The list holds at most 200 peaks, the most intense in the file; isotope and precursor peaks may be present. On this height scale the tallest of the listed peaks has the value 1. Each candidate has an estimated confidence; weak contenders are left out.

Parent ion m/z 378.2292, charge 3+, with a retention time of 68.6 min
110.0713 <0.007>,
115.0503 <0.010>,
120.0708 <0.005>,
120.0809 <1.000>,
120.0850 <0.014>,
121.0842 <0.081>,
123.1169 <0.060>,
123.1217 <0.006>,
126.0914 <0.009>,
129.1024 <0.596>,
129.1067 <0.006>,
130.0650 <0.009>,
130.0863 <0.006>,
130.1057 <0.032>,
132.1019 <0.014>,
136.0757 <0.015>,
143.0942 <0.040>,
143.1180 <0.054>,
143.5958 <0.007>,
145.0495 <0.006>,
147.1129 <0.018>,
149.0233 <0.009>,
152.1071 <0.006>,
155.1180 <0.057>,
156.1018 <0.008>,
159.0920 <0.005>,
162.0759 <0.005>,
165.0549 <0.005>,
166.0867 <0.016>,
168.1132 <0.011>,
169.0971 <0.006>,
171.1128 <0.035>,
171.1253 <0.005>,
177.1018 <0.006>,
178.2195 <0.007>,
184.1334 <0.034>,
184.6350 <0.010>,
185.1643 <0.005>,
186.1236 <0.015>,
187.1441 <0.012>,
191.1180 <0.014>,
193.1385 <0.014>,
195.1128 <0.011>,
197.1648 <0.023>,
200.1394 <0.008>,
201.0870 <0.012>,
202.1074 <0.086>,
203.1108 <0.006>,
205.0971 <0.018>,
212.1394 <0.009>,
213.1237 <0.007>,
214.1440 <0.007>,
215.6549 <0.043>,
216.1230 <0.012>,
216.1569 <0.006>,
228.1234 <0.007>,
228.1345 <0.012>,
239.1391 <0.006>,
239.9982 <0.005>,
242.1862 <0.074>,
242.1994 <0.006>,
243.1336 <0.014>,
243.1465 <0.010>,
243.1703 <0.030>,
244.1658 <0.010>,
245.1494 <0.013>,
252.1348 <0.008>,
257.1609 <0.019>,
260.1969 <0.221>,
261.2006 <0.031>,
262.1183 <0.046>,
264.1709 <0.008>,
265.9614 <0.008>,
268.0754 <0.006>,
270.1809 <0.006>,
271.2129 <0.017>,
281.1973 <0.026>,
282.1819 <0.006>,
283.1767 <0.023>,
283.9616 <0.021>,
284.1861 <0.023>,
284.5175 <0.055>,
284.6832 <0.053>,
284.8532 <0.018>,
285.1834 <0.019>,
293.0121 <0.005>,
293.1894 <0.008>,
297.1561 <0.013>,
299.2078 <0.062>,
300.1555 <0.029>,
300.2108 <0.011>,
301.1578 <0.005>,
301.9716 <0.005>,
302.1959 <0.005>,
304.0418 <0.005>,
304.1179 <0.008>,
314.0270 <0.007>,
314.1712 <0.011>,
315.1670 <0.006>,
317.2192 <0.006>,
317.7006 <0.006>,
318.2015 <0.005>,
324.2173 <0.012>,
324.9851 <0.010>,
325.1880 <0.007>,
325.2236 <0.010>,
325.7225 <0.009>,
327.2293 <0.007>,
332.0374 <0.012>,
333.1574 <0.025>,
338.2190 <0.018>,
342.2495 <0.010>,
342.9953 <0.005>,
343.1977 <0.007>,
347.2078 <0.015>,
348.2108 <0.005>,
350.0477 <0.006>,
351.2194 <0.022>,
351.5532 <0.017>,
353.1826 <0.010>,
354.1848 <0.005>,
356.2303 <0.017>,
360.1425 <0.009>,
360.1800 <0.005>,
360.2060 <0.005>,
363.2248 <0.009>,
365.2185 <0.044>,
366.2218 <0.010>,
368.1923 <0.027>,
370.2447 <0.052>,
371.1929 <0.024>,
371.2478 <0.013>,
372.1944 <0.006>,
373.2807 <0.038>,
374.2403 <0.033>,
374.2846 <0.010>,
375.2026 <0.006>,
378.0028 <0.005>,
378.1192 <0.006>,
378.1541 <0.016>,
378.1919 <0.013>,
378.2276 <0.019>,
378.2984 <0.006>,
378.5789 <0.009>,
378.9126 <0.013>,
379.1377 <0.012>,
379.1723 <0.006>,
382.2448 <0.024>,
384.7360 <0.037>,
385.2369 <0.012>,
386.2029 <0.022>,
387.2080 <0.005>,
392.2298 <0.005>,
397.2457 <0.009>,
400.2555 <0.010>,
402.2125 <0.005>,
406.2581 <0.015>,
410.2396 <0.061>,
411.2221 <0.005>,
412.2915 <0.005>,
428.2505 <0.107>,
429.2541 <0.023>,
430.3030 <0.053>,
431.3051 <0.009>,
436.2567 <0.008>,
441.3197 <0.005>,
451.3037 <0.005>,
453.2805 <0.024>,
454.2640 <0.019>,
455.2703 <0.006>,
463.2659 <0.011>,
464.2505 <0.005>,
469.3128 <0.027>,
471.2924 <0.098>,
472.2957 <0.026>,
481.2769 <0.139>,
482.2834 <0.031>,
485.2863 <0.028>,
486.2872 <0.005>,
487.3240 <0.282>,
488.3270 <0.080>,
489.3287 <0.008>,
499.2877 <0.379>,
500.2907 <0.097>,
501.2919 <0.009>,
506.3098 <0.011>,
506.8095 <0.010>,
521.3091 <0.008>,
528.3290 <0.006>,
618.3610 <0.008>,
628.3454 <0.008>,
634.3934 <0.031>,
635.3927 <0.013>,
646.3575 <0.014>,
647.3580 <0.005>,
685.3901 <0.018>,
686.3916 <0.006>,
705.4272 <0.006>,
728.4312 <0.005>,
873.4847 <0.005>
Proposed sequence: KGLEAFGGLKL, probability 0.99
Mods: none | Molecular formula: C53H89N13O14 | Share of listed intensity explained: 60% | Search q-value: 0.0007 | Protein: Hydroxymethylglutaryl-CoA synthase, mitochondrial (HMGCS2, P54868) | Protein positions: 333-343 | Species: Homo sapiens | Measured neutral mass: 1131.666 Da | Stretches of unproven order: K1-G2
Ions assigned: 132.10 = y1; 260.20 = y2; 373.28 = y3; 187.14 = y3²⁺; 430.30 = y4; 215.65 = y4²⁺; 487.32 = y5; 244.17 = y5²⁺; 634.39 = y6; 317.70 = y6²⁺; 705.43 = y7; 186.12 = b2; 299.21 = b3; 428.25 = b4; 499.29 = b5; 646.36 = b6; 873.48 = b9; 242.19 = y2-H2O; 243.17 = y2-NH3; 412.29 = y4-H2O; 168.11 = b2-H2O; 169.10 = b2-NH3; 281.20 = b3-H2O; 282.18 = b3-NH3; 410.24 = b4-H2O; 411.22 = b4-NH3; 481.28 = b5-H2O; 628.35 = b6-H2O; 315.17 = b6-NH3²⁺; 271.21 = a3; 400.26 = a4; 471.29 = a5; 618.36 = a6; 378.23 = parent³⁺; 115.05 = internal GG; 143.12 = internal GL-CO; 171.11 = internal GL; 177.10 = internal FG-CO; 201.09 = internal EA; 205.10 = internal FG; 228.13 = internal GGL; 243.13 = internal LE; 262.12 = internal FGG; 300.16 = internal GLE; 314.17 = internal LEA; 333.16 = internal AFGG; 356.23 = internal GGLK; 371.19 = internal GLEA; 375.20 = internal FGGL; 120.08 = immonium F; 121.08 = immonium F isotope; 216.16 = y4²⁺ isotope; 261.20 = y2 isotope; 300.21 = b3 isotope; 301.16 = internal GLE isotope; 318.20 = y6²⁺ isotope; 372.19 = internal GLEA isotope; 374.28 = y3 isotope; 429.25 = b4 isotope; 431.31 = y4 isotope; 472.30 = a5 isotope; 482.28 = b5-H2O isotope; 488.33 = y5 isotope; 489.33 = y5 2nd isotope; 500.29 = b5 isotope; 501.29 = b5 2nd isotope; 635.39 = y6 isotope; 647.36 = b6 isotope

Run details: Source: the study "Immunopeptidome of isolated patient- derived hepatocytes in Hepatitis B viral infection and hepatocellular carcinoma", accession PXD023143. The sample analysed here came from Homo sapiens. Sample details: extract: HLA-I bound peptides (immunoprecipitation). Protease digestion: not performed. Fragment spectra were generated by HCD and measured on Orbitrap Fusion Lumos.